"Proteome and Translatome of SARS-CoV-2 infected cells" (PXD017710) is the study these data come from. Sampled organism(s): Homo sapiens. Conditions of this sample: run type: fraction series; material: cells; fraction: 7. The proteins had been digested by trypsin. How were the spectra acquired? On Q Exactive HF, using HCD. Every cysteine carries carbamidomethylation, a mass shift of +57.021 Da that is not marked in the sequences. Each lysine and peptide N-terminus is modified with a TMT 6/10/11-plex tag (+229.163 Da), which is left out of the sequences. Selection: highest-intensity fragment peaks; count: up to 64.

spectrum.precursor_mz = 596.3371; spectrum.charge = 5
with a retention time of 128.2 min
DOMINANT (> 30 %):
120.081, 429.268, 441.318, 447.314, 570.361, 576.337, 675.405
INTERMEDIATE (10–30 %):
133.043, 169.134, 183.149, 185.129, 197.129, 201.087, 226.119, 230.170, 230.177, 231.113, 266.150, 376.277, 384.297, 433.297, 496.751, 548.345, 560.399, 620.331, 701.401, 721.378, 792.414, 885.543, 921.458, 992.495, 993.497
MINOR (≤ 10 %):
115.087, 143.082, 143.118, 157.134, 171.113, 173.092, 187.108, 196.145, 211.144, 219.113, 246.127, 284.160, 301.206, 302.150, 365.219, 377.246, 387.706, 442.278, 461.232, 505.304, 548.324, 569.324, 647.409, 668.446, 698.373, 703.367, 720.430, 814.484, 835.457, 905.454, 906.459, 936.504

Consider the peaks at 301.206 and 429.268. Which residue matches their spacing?
The separation is 128.062, consistent with glutamine (Q) at residue mass 128.059.

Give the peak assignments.
376.277 (y1 +K), 447.314 (y2 +A), 560.399 (y3 +I), 720.430 (y4 +C), 835.457 (y5 +D), 936.504 (y6 +T), 301.206 (b1 +A), 429.268 (b2 +Q), 576.337 (b3 +F), 675.405 (b4 +V), 885.543 (b6 +PL), 548.345 (a3), 647.409 (a4), 115.087 (AA-CO internal), 143.082 (AA internal), 143.118 (AV-CO internal), 157.134 (IA-CO internal), 169.134 (VP-CO internal), 171.113 (AV internal), 173.092 (AT internal), 183.149 (PL-CO internal), 185.129 (IA internal), 187.108 (VS internal), 197.129 (VP internal), 211.144 (PL internal), 219.113 (FA internal), 266.150 (PVS-H2O internal), 284.160 (PVS internal), 120.081 (imm F), 133.043 (imm C(cam)), 230.170 (tag ion)

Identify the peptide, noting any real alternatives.
AQFVPLPVSVSVEFAVAATDCIAK (prob. 99%)

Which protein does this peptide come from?
Alpha-2-HS-glycoprotein (AHSG, P12763, Bos taurus), residues 188 to 211.

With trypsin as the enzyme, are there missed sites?
No site was missed.

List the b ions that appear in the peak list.
b1, b2, b3, b4 and b6.